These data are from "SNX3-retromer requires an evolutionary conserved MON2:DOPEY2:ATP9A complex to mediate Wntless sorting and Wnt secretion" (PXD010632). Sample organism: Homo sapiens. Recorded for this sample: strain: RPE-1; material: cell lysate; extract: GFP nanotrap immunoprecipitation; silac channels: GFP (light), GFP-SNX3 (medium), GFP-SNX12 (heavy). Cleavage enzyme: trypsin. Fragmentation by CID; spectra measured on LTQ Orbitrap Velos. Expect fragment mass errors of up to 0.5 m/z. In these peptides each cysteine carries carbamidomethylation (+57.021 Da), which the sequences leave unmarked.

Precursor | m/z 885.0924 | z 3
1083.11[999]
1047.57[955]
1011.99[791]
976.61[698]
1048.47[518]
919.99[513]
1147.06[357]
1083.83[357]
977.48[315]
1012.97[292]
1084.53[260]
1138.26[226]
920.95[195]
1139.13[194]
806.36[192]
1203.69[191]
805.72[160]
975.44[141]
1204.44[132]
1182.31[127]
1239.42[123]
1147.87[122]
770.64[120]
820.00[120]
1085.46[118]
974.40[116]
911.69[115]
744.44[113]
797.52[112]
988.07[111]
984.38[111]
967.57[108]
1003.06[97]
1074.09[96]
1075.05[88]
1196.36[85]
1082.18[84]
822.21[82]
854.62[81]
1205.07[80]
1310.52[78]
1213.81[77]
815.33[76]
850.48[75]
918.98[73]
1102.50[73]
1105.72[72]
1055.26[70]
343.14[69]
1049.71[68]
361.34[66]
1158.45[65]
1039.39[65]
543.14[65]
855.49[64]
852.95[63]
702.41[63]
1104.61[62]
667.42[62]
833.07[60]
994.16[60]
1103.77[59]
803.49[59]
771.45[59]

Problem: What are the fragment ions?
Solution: [(744.44, "y7"), (974.40, "y9"), (1102.50, "y10"), (1239.42, "y11"), (1310.52, "y12"), (770.64, "y14++"), (806.36, "y15++"), (919.99, "y17++"), (976.61, "y18++"), (1011.99, "y19++"), (1047.57, "y20++"), (1083.11, "y21++"), (1147.06, "y22++"), (1203.69, "y23++"), (361.34, "b3"), (702.41, "b7"), (815.33, "b8"), (854.62, "y16-H2O++"), (967.57, "y18-H2O++"), (1003.06, "y19-H2O++"), (1074.09, "y21-H2O++"), (1138.26, "y22-H2O++"), (343.14, "b3-H2O"), (543.14, "b5-NH3")]

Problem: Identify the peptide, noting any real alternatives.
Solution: CSLQAAAILDANDAHQTETSSSQVK[+8.0142]
Posterior probability: 0.99
Other possibilities: none

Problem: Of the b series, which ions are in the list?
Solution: b3, b7 and b8.

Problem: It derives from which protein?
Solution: Signal recognition particle subunit SRP68 (SRP68, Q9UHB9), residues 525 to 549.

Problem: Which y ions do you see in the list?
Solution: y7, y9, y10, y11, y12, y14, y15, y17, y18, y19, y20, y21, y22 and y23.